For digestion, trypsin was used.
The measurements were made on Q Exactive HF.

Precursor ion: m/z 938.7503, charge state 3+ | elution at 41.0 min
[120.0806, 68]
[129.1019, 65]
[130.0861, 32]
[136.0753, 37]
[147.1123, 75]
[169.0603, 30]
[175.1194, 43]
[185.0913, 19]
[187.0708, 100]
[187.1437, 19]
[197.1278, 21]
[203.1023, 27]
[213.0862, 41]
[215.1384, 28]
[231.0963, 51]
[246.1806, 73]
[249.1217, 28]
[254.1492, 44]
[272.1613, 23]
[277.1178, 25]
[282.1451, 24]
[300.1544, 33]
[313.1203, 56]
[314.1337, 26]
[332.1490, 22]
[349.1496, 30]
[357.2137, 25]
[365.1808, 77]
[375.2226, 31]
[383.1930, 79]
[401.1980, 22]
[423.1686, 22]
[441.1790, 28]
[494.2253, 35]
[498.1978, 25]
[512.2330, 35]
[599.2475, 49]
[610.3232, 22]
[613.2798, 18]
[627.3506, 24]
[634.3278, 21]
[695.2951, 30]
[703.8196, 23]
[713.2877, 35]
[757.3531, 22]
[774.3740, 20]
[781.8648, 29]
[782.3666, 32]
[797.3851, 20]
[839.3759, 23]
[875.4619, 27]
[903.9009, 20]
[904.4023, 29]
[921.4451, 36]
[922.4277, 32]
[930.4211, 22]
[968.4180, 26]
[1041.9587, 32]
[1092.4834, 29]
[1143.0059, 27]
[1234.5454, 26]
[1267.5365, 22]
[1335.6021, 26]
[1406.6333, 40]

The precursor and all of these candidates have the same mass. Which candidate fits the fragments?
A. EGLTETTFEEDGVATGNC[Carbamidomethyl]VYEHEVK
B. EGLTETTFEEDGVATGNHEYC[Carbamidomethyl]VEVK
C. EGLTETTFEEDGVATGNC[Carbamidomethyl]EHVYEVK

B, that is, EGLTETTFEEDGVATGNHEYC[Carbamidomethyl]VEVK.

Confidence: secure, 99%
Annotated peaks: 147.11 is y1, 246.18 is y2, 375.22 is y3, 634.33 is y5, 797.39 is y6, 1234.55 is y10, 1335.60 is y11, 1406.63 is y12, 703.82 is y12²⁺, 781.86 is y14²⁺, 839.38 is y15²⁺, 903.90 is y16²⁺, 968.42 is y17²⁺, 1041.96 is y18²⁺, 1092.48 is y19²⁺, 1143.01 is y20²⁺, 187.07 is b2, 300.15 is b3, 401.20 is b4, 129.10 is y1-H2O, 130.09 is y1-NH3, 357.21 is y3-H2O, 169.06 is b2-H2O, 282.15 is b3-H2O, 383.19 is b4-H2O, 512.23 is b5-H2O, 613.28 is b6-H2O, 272.16 is a3, 185.09 is int TT-H2O, 187.14 is int LT-CO, 197.13 is int LT-H2O, 203.10 is int TT, 213.09 is int TE-H2O, 215.14 is int LT, 231.10 is int TE, 249.12 is int TF, 277.12 is int FE, 423.17 is int YC[Carbamidomethyl]V, 120.08 is imm(F), 136.08 is imm(Y), 782.37 is y14²⁺ 13C, 904.40 is y16²⁺ 13C